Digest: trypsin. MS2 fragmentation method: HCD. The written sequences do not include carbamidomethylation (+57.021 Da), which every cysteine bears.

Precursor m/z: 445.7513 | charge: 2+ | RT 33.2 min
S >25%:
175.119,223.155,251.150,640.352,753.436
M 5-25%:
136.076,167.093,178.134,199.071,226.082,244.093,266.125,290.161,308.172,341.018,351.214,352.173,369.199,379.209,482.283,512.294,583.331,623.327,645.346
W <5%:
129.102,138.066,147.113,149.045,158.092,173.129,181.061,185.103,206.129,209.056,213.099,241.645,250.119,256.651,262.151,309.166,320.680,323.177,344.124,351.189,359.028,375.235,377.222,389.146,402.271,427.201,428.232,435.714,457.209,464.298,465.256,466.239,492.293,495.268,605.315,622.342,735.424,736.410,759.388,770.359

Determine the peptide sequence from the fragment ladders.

For the precursor at m/z 445.7513 in charge state 2+, the neutral mass is 889.488 Da.

The y series goes from the C-terminus, and its starting value is water plus a proton (19.018):
y1 175.119: +156.101 = R
y2 262.151: +87.032 = S
y3 375.235: +113.084 = L/I
y4 512.294: +137.059 = H
y5 583.331: +71.037 = A
y6 640.352: +57.021 = G
y7 753.436: +113.084 = L/I
MH+ - last y ion: 137.06 = H

b ladder as read from the N-terminus, with a proton (1.007) as the base:
b2 251.150: +250.143 = a gap that may be H + L/I (this step gives no order)
b3 308.172: +57.022 = G
b4 379.209: +71.037 = A

The peptide matched here is HLGAHLSR; its mass is calculated as 889.488 Da. These steps cannot tell L from I.

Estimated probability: 0.99
Annotation: 158.092 = y1-NH3; 175.119 = y1; 223.155 = a2; 251.150 = b2; 256.651 = y4++; 262.151 = y2; 266.125 = internal GAH; 290.161 = b3-H2O; 308.172 = b3; 320.680 = y6++; 351.214 = a4; 375.235 = y3; 377.222 = y7++; 379.209 = b4; 495.268 = y4-NH3; 512.294 = y4; 583.331 = y5; 622.342 = y6-H2O; 623.327 = y6-NH3; 640.352 = y6; 735.424 = y7-H2O; 736.410 = y7-NH3; 753.436 = y7